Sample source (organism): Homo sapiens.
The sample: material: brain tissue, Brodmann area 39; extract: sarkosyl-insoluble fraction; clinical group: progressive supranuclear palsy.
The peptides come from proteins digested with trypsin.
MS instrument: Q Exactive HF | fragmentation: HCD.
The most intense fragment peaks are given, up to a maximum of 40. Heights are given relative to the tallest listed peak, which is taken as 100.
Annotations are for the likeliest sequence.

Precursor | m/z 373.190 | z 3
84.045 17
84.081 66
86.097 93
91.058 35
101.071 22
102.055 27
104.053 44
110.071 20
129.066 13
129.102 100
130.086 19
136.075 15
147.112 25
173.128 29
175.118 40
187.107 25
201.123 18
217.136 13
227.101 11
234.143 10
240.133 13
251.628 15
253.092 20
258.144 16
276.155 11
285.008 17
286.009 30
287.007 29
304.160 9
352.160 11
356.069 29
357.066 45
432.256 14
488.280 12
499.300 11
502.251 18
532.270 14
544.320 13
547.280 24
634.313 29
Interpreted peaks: y_1 147.112; y_2 276.155; y_4 502.251; y_4^2+ 251.628; y_1-H2O 129.102; y_1-NH3 130.086; y_2-H2O 258.144; a_2 217.136; imm. E-H2O 84.045; imm. K-NH3 84.081; imm. L/I 86.097; imm. E 102.055; imm. M 104.053
Proposed peptide: MLKENPEEK, probability 90%
Formula: C47H80N12O17S; Intensity explained: 45%; Cleavages seen: 3 of 8; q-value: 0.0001; Observed mass: 1116.548 Da; Order not shown by the fragments: M1-N5, P6-E7